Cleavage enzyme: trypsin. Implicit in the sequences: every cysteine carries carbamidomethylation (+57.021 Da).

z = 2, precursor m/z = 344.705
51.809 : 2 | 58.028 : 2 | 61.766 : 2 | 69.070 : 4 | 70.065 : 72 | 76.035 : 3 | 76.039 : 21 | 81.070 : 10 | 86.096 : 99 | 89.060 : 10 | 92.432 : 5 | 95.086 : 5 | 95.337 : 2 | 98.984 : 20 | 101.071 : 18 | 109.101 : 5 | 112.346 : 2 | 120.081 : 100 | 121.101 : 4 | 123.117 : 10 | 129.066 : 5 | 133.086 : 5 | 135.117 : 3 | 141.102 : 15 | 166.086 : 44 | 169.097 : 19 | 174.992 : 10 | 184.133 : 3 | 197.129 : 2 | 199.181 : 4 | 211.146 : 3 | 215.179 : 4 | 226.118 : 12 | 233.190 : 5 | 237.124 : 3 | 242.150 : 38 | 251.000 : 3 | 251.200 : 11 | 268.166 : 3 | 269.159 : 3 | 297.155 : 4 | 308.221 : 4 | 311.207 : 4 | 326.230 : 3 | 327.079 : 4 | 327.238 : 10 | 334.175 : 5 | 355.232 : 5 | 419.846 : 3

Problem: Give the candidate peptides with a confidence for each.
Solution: GAIIPAF
Confidence in the match: very strong

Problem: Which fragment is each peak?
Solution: 70.065 P immonium; 86.096 L/I immonium; 101.071 a2; 120.081 F immonium; 129.066 b2; 141.102 internal-PA-CO; 166.086 y1; 169.097 internal-PA; 211.146 internal-IP; 237.124 y2; 242.150 b3; 327.238 a4; 334.175 y3; 355.232 b4